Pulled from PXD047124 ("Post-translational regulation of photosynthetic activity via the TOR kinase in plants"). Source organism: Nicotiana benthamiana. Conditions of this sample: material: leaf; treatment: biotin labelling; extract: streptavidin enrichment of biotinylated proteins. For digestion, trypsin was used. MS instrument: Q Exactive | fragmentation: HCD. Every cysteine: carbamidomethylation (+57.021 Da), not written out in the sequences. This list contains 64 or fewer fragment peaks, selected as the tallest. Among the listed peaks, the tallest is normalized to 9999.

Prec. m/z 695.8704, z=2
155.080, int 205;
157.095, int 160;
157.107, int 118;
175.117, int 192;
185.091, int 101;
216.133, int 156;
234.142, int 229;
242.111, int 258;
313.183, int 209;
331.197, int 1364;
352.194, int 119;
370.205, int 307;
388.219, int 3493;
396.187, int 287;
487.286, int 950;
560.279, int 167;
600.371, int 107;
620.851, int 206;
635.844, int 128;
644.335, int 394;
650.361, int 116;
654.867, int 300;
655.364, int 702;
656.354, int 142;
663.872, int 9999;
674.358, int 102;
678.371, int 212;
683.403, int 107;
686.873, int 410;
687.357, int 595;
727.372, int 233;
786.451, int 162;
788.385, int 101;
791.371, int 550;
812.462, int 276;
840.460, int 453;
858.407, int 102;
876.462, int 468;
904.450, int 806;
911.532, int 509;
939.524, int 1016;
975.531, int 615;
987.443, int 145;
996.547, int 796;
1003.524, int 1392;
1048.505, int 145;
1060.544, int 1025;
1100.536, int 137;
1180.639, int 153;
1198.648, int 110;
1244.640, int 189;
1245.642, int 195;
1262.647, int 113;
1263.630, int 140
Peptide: RVTTGEM[+15.9949]LVGPSK [tentative, 50%] / RVTTGEM[+15.9949]IVGPSK [tentative, 50%]
The sequence fits with Ile and with Leu.
Precursor neutral mass: 1389.726 Da
Identified fragments, assuming the first:
mz,ion
155.080,internal-GP
157.095,internal-VG
185.091,internal-PS
216.133,y2-H2O+
234.142,y2+
242.111,internal-GPS
313.183,y3-H2O+
331.197,y3+
370.205,y4-H2O+
388.219,y4+
396.187,b7++
487.286,y5+
600.371,y6+
644.335,b6+
663.872,precursor-CH4SO++
683.403,y7-CH4SO+
687.357,precursor-NH3++
727.372,b7-CH4SO+
791.371,b7+
840.460,b8-CH4SO+
876.462,a8+
904.450,b8+
939.524,b9-CH4SO+
975.531,a9+
996.547,b10-CH4SO+
1003.524,b9+
1060.544,b10+
1244.640,b12+
1245.642,b12+ 13C